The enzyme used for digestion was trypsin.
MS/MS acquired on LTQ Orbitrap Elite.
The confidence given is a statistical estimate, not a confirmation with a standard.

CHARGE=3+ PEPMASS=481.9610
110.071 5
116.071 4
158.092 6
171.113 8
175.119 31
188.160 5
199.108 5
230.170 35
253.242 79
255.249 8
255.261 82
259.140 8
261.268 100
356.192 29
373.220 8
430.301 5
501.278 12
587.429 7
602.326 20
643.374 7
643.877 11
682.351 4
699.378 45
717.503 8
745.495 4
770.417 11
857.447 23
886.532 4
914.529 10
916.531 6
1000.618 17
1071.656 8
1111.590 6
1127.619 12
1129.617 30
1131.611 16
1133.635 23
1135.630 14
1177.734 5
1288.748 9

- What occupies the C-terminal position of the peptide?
  It is arginine (R).

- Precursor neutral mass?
  Evaluating 3 × (m/z − 1.00728) gives 1442.861 Da.

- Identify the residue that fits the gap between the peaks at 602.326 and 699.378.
  That is a gap of 97.052, so it matches proline (P) (residue mass 97.053).

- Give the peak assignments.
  {"y1-NH3": 158.092, "y1": 175.119, "whole tag": 230.170, "y2-NH3": 259.140, "y3-NH3": 356.192, "y3": 373.220, "y5": 501.278, "b1": 587.429, "y6": 602.326, "y7-NH3": 682.351, "y7": 699.378, "a3": 717.503, "b3": 745.495, "y8": 770.417, "y9": 857.447, "b6": 1000.618, "b7": 1071.656}

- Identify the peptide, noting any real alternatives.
  [+229.1629]-K[+229.1629]SAPTGAPTR, 99%